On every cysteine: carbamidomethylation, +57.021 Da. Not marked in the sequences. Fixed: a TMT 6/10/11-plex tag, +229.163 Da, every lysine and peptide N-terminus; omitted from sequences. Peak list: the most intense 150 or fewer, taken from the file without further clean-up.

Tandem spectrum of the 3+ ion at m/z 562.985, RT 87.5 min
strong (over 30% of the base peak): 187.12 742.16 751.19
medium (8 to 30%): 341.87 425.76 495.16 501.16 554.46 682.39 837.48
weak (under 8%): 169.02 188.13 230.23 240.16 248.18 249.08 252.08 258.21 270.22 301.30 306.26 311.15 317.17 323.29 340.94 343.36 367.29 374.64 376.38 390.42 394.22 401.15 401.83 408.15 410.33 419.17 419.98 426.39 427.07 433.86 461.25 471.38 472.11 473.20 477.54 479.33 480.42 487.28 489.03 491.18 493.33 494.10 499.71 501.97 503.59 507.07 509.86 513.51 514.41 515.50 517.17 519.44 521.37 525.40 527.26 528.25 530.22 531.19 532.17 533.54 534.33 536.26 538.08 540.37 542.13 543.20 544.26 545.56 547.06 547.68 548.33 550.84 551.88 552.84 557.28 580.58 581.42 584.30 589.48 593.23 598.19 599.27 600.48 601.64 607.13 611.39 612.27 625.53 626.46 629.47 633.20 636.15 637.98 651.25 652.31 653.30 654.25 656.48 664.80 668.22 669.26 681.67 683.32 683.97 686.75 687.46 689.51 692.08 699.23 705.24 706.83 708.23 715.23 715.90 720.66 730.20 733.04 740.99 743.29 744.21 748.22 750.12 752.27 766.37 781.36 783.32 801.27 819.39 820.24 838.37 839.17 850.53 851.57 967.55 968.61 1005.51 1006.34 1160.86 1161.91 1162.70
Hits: {"APAAAAPAPAAAPATAPA": 0.99}
Modified residues: only the fixed ones; Intensity explained: 51%; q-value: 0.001; Source protein: peptidylprolyl isomerase (PAPYR_3419, A0ABQ8UMI2); Position in protein: 874-891; Species: Paratrimastix pyriformis; Precursor neutral mass: 1685.933 Da; Order not shown by the fragments: A1-A5, P7-A8, P9-A10, P13-A16, P17-A18
Ion assignments: 187.12 [y2]; 341.87 [b6(2+)]; 425.76 [b8(2+)]; 509.86 [b10(2+)]; 527.26 [y6]; 528.25 [y6 13C]; 545.56 [b11(2+)]; 611.39 [b5]; 612.27 [b5 13C]; 682.39 [b6]; 683.32 [b6 13C]; 742.16 [b16-18(2+)]; 751.19 [b16(2+)]; 837.48 [y10]; 838.37 [y10 13C]; 850.53 [b8]; 851.57 [b8 13C]; 1005.51 [y12]; 1006.34 [y12 13C]

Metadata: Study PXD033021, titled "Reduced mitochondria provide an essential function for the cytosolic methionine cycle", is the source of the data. Taxon: Paratrimastix pyriformis. Sample conditions: material: cells; tmt channels: differential centrifugation subcellular fractions (LOPIT). Digestion was done with trypsin. Tandem mass spectra were obtained on Orbitrap Fusion by means of CID fragmentation. Fragment masses are of low resolution, good to about 0.5 m/z.